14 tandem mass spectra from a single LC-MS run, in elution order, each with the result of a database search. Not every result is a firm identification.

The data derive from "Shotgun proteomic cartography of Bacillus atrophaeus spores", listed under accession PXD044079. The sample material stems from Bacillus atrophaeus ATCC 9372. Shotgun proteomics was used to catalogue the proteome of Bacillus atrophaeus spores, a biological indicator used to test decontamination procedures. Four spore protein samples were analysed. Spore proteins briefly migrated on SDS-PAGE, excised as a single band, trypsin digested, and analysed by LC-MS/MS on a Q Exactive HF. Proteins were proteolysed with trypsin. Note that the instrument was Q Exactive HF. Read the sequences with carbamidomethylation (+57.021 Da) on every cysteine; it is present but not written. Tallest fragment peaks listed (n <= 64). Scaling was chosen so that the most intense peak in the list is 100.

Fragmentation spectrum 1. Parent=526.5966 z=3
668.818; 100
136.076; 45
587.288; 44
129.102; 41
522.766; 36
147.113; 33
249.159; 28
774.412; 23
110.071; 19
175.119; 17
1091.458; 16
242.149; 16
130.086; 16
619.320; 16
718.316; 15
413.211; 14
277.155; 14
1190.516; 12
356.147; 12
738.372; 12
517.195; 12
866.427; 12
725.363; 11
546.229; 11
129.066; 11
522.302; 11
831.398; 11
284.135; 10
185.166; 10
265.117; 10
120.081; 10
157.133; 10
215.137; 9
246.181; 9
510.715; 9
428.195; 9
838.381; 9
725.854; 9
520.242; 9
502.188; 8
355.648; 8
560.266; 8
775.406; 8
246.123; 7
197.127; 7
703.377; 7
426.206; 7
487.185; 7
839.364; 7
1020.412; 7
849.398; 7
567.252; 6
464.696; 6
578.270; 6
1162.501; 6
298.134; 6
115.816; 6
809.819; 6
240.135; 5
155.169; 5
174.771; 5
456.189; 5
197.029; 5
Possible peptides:
1) GAIYEGRPN(deam)GMNAVK [95%]
Modified residues: deamidation on N9; Cleavages seen: 8 of 14; Stretches of unproven order: G1-A2, G6-R7, P8-N9, G10-A13
Fragment assignments: 129.066 (b2), 129.102 (y1-H2O), 130.086 (y1-NH3), 136.076 (Imm-Y), 147.113 (y1), 242.149 (b3), 246.181 (y2), 426.206 (int(GRPN(deam))), 522.766 (y10 2+), 587.288 (y11 2+), 619.320 (y6), 668.818 (y12 2+), 725.363 (y13 2+), 831.398 (y8)

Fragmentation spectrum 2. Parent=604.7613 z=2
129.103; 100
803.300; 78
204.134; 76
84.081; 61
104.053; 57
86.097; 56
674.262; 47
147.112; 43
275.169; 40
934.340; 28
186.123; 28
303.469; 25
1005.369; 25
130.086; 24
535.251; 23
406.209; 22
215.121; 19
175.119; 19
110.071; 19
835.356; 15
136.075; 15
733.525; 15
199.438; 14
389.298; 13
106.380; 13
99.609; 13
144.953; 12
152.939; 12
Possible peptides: no peptide assigned

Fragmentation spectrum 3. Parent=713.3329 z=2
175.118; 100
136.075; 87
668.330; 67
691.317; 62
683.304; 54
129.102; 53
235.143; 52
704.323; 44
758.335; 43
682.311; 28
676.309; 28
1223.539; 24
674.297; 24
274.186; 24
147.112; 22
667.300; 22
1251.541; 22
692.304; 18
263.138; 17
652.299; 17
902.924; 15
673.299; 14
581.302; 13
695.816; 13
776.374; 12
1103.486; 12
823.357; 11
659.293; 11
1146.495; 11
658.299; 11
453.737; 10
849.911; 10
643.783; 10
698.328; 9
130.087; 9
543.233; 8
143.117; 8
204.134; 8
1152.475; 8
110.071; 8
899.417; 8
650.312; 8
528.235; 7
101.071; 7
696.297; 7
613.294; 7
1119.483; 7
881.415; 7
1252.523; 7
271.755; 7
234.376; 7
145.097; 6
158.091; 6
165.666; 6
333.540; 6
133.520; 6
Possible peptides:
1) VYSGTLDSGSYVR plus a sodium ion in place of a proton (+21.982 Da), site not determined [30%]
2) none of these [70%]
Fragment assignments: 136.075 (Imm-Y), 158.091 (y1-NH3), 175.118 (y1), 235.143 (a2), 263.138 (b2), 274.186 (y2), 581.302 (y5), 668.330 (y6), 704.323 (p-H2O 2+), 758.335 (b7), 1146.495 (y11-NH3), 1152.475 (b11), 1251.541 (b12)

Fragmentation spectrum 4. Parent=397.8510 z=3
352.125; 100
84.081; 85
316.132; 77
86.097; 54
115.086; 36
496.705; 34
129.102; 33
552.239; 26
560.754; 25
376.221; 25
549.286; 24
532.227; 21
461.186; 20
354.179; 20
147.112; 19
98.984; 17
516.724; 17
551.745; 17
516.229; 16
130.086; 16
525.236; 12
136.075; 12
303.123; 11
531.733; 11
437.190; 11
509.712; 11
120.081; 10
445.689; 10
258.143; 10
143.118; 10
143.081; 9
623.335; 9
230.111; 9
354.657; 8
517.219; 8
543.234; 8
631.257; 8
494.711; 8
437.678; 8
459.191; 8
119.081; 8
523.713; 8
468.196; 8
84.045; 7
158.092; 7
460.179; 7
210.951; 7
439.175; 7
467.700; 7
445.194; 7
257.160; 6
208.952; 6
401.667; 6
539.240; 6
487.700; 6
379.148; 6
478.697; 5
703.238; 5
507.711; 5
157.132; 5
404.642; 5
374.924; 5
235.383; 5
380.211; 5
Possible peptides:
1) AAIYMDITQK + a calcium ion in place of two protons (+37.947 Da) (site open) [90%]
Fragment assignments: 84.045 (Imm-Q-NH3), 84.081 (Imm-K-NH3), 86.097 (Imm-L/I), 115.086 (a2), 129.102 (y1-H2O), 130.086 (y1-NH3), 136.075 (Imm-Y), 143.081 (b2), 147.112 (y1), 257.160 (y2-H2O), 258.143 (y2-NH3), 376.221 (y3), 460.179 (y7-NH3 2+), 516.229 (y8-H2O 2+), 516.724 (y8-NH3 2+), 525.236 (y8 2+), 551.745 (y9-H2O 2+), 552.239 (y9-NH3 2+), 560.754 (y9 2+), 703.238 (b6)

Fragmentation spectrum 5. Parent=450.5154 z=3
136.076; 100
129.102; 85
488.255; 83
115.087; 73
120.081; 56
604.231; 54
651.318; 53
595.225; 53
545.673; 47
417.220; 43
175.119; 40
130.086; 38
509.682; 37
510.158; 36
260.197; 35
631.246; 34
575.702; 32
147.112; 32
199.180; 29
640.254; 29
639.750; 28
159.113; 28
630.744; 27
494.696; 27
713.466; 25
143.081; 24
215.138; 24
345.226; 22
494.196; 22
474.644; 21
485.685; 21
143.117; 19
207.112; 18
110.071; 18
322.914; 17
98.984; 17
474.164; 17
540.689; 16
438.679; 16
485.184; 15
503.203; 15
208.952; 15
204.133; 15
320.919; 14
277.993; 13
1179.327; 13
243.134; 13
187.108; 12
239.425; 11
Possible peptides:
1) AASDEYNWDLK plus a calcium ion in place of two protons (+37.947 Da), site not determined [90%]
Fragment assignments: 115.087 (a2), 129.102 (y1-H2O), 130.086 (y1-NH3), 136.076 (Imm-Y), 143.081 (b2), 147.112 (y1), 260.197 (y2), 438.679 (y6 2+), 494.196 (y7-H2O 2+), 494.696 (y7-H2O 2+ M+1), 503.203 (y7 2+), 595.225 (y9-H2O 2+), 604.231 (y9 2+), 630.744 (y10-H2O 2+), 631.246 (y10-H2O 2+ M+1), 639.750 (y10 2+), 640.254 (y10 2+ M+1)

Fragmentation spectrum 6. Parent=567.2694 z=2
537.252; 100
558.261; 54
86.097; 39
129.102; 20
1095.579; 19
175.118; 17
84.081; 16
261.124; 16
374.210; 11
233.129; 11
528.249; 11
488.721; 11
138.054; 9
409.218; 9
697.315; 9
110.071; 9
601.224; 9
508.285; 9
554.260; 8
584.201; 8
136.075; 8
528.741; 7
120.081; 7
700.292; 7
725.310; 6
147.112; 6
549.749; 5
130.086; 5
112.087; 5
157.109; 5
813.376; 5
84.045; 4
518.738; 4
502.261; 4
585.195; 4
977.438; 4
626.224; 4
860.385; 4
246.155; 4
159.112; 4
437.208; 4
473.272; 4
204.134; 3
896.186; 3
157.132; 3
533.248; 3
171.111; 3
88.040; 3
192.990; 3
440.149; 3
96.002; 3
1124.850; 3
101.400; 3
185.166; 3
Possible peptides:
1) PYIVDVYAR plus a calcium ion in place of two protons (+37.947 Da), site not determined [90%]
Fragment assignments: 86.097 (Imm-L/I), 112.087 (Imm-R-NH3), 136.075 (Imm-Y), 157.109 (y1-H2O), 175.118 (y1), 233.129 (a2), 246.155 (y2), 261.124 (b2), 374.210 (b3), 409.218 (y3), 437.208 (y7 2+), 473.272 (b4), 508.285 (y4), 518.738 (y8 2+), 558.261 (p-H2O 2+), 697.315 (a6), 725.310 (b6)

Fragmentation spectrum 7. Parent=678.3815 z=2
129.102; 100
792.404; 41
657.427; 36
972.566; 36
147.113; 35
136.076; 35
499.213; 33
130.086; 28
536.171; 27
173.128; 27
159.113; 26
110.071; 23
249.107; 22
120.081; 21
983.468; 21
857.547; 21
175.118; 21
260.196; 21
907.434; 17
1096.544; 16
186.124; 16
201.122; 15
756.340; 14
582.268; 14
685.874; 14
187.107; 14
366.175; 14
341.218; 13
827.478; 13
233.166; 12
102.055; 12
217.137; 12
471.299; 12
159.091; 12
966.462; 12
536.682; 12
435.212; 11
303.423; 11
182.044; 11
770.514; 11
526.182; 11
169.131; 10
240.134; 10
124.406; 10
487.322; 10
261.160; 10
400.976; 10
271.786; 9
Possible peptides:
1) TN(-nh3)GKDSIGINIIK [75%]
2) none of these [25%]
Fragment assignments: 129.102 (y1-H2O), 130.086 (y1-NH3), 147.113 (y1), 182.044 (b2-NH3), 260.196 (y2), 341.218 (int(INI)), 366.175 (b4-H2O), 487.322 (y4), 499.213 (b5), 657.427 (y6), 756.340 (b8), 770.514 (y7), 857.547 (y8), 966.462 (b10-NH3), 972.566 (y9), 983.468 (b10), 1096.544 (b11)

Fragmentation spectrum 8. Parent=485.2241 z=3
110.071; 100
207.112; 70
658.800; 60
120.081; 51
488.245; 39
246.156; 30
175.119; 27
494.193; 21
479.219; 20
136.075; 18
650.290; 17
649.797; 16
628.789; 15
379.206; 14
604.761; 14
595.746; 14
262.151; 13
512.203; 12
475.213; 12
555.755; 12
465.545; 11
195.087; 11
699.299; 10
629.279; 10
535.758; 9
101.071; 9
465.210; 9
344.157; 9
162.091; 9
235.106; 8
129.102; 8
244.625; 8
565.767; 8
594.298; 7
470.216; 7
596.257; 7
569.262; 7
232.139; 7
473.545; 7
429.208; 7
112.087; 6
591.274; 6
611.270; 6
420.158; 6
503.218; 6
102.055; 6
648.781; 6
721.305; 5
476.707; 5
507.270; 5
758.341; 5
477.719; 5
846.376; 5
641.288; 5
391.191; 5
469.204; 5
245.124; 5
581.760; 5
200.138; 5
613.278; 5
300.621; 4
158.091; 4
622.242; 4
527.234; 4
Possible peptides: unassigned

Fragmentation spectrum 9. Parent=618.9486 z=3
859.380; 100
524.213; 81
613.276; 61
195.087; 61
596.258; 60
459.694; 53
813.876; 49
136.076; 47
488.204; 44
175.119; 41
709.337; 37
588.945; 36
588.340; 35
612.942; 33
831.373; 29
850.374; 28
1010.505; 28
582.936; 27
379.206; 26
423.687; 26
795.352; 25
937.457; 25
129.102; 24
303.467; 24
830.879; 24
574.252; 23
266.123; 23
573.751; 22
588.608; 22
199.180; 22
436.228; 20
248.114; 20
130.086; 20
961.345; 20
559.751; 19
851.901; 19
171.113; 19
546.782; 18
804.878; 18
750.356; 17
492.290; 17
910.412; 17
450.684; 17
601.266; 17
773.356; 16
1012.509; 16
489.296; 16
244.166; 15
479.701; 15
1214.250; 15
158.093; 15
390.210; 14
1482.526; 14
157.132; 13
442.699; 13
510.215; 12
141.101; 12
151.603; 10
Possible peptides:
1) HGALLICDEVICGFGR and a calcium ion in place of two protons (+37.947 Da), position not fixed by the fragments [90%]
Fragment assignments: 158.093 (y1-NH3), 175.119 (y1), 195.087 (b2), 248.114 (b3-H2O), 266.123 (b3), 379.206 (b4), 436.228 (y4), 450.684 (b8-H2O 2+), 459.694 (b8 2+), 492.290 (b5), 524.213 (b9 2+), 573.751 (b10 2+), 574.252 (b10 2+ M+1), 596.258 (y5), 612.942 (p-H2O 3+), 613.276 (p-NH3 3+), 709.337 (y6), 795.352 (y13 2+), 830.879 (y14 2+), 831.373 (y14 2+ M+1), 850.374 (y15-H2O 2+), 859.380 (y15 2+), 937.457 (y8)

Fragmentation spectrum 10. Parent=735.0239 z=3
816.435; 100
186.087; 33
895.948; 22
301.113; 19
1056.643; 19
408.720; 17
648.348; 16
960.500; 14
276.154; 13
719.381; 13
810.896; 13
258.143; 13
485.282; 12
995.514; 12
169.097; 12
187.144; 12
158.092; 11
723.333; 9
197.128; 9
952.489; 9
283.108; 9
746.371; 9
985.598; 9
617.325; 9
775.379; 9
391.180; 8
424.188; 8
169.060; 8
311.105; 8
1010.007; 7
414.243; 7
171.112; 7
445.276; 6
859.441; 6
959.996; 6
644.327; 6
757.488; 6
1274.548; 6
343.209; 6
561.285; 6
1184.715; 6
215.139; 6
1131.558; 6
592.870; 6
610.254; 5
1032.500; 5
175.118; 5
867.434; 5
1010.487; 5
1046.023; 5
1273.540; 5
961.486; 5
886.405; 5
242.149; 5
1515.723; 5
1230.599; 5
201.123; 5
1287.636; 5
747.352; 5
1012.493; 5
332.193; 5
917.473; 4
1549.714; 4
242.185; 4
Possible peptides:
1) M(ox)YLGEIYGTDNIPAYAAPAR with an M+1 precursor [99%]
Modified residues: oxidation on M1; Cleavages seen: 13 of 19; Stretches of unproven order: M1-Y2, G4-E5, G8-N11, P18-A19
Fragment assignments: 158.092 (y1-NH3), 175.118 (y1), 283.108 (a2), 311.105 (b2), 343.209 (y3), 408.720 (y8 2+), 414.243 (y4), 424.188 (b3), 485.282 (y5), 610.254 (b5), 648.348 (y6), 719.381 (y7), 723.333 (b6), 816.435 (y8), 886.405 (b7), 1273.540 (b11), 1274.548 (b11 M+1)

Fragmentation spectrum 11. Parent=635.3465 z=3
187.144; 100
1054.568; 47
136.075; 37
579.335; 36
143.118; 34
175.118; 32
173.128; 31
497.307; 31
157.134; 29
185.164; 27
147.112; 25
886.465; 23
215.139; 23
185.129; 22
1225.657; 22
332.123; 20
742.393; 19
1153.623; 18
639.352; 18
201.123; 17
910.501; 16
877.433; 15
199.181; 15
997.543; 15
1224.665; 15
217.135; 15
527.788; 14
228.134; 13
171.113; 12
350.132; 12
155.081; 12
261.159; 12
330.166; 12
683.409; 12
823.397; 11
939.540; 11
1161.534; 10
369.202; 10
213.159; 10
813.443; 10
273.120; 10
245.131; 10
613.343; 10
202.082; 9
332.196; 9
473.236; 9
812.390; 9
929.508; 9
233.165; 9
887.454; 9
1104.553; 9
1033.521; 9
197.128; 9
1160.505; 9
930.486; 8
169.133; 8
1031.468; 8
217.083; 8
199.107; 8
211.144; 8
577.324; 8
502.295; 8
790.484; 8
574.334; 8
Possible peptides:
1) TIDSFIAVGSGTIHDIVR with an M+3 precursor [99%]
Modified residues: none; Cleavages seen: 10 of 17; Stretches of unproven order: T1-I2, S4-I6, G11-I13, D15-V17
Fragment assignments: 175.118 (y1), 187.144 (a2), 197.128 (b2-H2O), 202.082 (int(GSG)), 215.139 (b2), 228.134 (int(AVG)), 330.166 (b3), 332.123 (int(DSF-H2O)), 332.196 (int(FIA)), 350.132 (int(DSF)), 502.295 (y4), 527.788 (y10 2+), 577.324 (y11 2+), 639.352 (y5), 886.465 (b9-H2O), 910.501 (y8), 997.543 (y9), 1054.568 (y10), 1153.623 (y11), 1224.665 (y12)

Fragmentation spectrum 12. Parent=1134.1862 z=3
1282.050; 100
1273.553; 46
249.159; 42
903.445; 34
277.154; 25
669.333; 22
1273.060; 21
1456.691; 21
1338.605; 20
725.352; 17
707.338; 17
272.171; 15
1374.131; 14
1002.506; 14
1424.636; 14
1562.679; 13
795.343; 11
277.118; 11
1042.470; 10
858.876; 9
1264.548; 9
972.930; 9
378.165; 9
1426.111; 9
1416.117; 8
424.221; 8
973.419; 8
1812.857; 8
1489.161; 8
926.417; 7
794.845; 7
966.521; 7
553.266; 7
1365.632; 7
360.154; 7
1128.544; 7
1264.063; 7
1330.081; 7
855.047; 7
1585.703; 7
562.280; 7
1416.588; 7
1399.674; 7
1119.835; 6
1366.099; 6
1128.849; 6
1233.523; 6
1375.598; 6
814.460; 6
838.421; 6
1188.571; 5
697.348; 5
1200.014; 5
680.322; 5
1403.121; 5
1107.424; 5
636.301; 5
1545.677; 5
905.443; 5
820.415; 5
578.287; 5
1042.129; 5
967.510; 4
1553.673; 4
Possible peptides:
1) YIFETALPGSLENDQVEGPNGEVPHPFSYR and a calcium ion in place of two protons (+37.947 Da), position not fixed by the fragments [40%]
2) none of these [60%]
Fragment assignments: 249.159 (a2), 277.118 (int(FE)), 277.154 (b2), 360.154 (int(FET-H2O)), 378.165 (int(FET)), 424.221 (b3), 553.266 (b4), 636.301 (b5-H2O), 669.333 (y5), 697.348 (a6), 707.338 (b6-H2O), 725.352 (b6), 820.415 (b7-H2O), 838.421 (b7), 903.445 (y7), 1002.506 (y8), 1042.129 (y28 3+), 1042.470 (y28 3+ M+1), 1188.571 (y10), 1233.523 (y22 2+), 1273.060 (y23-H2O 2+), 1273.553 (y23-NH3 2+), 1282.050 (y23 2+), 1330.081 (y24-NH3 2+), 1338.605 (y24 2+), 1365.632 (y25-NH3 2+), 1374.131 (y25 2+), 1399.674 (y12), 1416.117 (y26-NH3 2+), 1424.636 (y26 2+), 1456.691 (y13), 1489.161 (y27 2+), 1553.673 (y28-H2O 2+), 1562.679 (y28 2+), 1812.857 (y16)

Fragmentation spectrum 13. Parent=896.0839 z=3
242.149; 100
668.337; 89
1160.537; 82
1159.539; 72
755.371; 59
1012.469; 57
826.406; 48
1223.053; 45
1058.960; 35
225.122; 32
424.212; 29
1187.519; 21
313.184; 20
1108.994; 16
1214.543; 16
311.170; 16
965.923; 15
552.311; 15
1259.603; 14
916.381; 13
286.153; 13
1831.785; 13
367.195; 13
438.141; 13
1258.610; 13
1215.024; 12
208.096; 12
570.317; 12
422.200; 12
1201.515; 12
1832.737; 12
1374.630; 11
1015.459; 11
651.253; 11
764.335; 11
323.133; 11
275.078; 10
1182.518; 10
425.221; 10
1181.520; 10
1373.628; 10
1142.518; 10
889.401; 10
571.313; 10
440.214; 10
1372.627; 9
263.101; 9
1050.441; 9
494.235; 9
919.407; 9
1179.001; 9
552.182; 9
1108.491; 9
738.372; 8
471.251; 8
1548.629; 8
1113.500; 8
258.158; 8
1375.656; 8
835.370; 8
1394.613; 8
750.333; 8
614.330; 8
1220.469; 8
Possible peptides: unassigned

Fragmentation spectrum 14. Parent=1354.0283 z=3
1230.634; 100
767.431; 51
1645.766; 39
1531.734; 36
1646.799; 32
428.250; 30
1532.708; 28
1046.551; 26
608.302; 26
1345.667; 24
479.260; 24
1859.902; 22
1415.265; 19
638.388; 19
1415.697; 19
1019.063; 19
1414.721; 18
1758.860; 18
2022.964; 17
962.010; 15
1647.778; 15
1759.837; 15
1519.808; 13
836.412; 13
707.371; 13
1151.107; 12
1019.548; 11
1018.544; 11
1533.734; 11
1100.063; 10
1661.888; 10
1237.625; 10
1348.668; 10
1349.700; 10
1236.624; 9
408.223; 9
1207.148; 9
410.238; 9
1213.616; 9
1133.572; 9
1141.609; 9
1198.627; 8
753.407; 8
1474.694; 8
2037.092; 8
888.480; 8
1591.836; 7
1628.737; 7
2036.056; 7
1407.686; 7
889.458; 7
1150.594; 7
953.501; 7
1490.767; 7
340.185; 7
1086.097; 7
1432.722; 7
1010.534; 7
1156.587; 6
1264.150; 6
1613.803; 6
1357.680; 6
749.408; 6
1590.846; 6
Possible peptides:
1) KGLEPIEPKEDLGIAANFLYTLNGEDPSPIEVEAFNK with an M+2 precursor [99%]
Modified residues: none; Cleavages seen: 25 of 36; Stretches of unproven order: K1-E4, P5-I6, P8-K9, E10-D11, L12-I14, P29-I30, F35-K37
Fragment assignments: 340.185 (int(LEP)), 408.223 (y3), 410.238 (b4-H2O), 428.250 (b4), 479.260 (y4), 608.302 (y5), 638.388 (b6), 707.371 (y6), 749.408 (b7-H2O), 767.431 (b7), 836.412 (y7), 888.480 (b17 2+), 953.501 (b18-NH3 2+), 962.010 (b18 2+), 1018.544 (b19 2+), 1046.551 (y9), 1133.572 (y10), 1141.609 (b21-H2O 2+), 1150.594 (b21 2+), 1198.627 (b22-NH3 2+), 1207.148 (b22 2+), 1213.616 (y11-NH3), 1230.634 (y11), 1236.624 (b11), 1237.625 (b11 M+1), 1345.667 (y12), 1348.668 (b25-NH3 2+), 1414.721 (b26 2+), 1474.694 (y13), 1519.808 (b14), 1531.734 (y14), 1533.734 (y28 2+), 1590.846 (b15), 1591.836 (b15 M+1), 1628.737 (y15-NH3), 1645.766 (y15), 1661.888 (b16), 1758.860 (y16), 1859.902 (y17), 2022.964 (y18)